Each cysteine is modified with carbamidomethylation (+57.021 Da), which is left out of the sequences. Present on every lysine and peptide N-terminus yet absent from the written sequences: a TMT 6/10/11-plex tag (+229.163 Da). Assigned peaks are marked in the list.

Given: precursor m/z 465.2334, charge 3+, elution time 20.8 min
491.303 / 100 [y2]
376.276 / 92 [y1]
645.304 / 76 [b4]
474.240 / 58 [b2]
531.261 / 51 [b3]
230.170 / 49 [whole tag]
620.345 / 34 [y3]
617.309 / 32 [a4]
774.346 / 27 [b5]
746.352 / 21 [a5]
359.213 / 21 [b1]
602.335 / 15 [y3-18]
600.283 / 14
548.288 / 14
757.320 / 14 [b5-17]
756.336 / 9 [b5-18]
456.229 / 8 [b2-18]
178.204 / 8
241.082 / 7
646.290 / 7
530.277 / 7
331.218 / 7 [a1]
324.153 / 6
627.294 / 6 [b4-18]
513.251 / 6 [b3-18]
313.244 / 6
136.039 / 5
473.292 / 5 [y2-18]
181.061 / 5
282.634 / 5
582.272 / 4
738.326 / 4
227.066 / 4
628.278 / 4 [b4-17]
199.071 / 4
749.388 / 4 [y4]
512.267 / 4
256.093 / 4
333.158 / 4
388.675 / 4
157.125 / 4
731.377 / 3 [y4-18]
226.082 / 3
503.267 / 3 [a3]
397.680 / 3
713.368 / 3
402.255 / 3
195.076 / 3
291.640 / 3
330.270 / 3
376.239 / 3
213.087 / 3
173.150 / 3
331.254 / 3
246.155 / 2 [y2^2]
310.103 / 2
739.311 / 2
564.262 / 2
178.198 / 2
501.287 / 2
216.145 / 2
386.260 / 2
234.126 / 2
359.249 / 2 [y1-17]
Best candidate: EDGNEEDK (near certain)
Formula: C51[13C]8H94N12[15N]2O24
Theoretical neutral mass: 1392.6774 Da
Mass error: +0.7 ppm
Explained intensity: 79%
Cleavages seen: 7 of 7
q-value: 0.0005
Taxon: Mus musculus
Residues the ladder does not order: none

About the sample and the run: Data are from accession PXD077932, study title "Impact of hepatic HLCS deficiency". The sample was obtained from Mus musculus. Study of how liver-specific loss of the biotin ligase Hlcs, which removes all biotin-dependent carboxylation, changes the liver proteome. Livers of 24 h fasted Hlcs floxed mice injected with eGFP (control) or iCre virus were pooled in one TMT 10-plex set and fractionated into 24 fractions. Sample conditions: run type: fraction series; material: liver; genotype: Hlcs floxed; time: 24 h fasted; tmt mix: eGFP-injected control and iCre-injected Hlcs liver knockout; fraction: 22. Protease used: trypsin. The measurements used Orbitrap Fusion Lumos as the mass spectrometer and HCD for fragmentation.